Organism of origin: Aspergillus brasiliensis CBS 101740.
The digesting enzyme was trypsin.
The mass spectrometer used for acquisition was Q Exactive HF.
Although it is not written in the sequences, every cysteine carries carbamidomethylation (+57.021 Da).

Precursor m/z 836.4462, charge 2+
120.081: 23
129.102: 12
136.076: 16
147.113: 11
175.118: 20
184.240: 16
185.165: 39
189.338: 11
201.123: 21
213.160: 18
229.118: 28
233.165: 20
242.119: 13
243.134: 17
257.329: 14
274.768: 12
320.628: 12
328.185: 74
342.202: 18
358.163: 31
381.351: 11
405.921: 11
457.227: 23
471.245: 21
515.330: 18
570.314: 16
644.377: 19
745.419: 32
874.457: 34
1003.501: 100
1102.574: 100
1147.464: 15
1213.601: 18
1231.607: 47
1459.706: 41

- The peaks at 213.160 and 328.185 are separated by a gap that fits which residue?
  The spacing of 115.025 matches aspartate (D), whose residue mass is 115.027.

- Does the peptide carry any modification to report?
  Negative.

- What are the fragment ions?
  175.118: y1
185.165: a2
201.123: internal LD-28
213.160: b2
229.118: internal LD
243.134: internal LE
328.185: b3
342.202: internal LDL
358.163: internal DLE
457.227: internal DLEV
471.245: internal LDLE
515.330: y4
570.314: b5
644.377: y5
745.419: y6
874.457: y7
1003.501: y8
1102.574: y9
1213.601: y10-18
1231.607: y10
1459.706: y12

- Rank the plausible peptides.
  1. VLDLEVEETELVQR (confident, 99%)

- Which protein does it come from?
  dihydroxy-acid dehydratase (ASPBRDRAFT_140576, A0A1L9UZG6), residues 558 to 571.

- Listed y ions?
  y1, y4, y5, y6, y7, y8, y9, y10 and y12.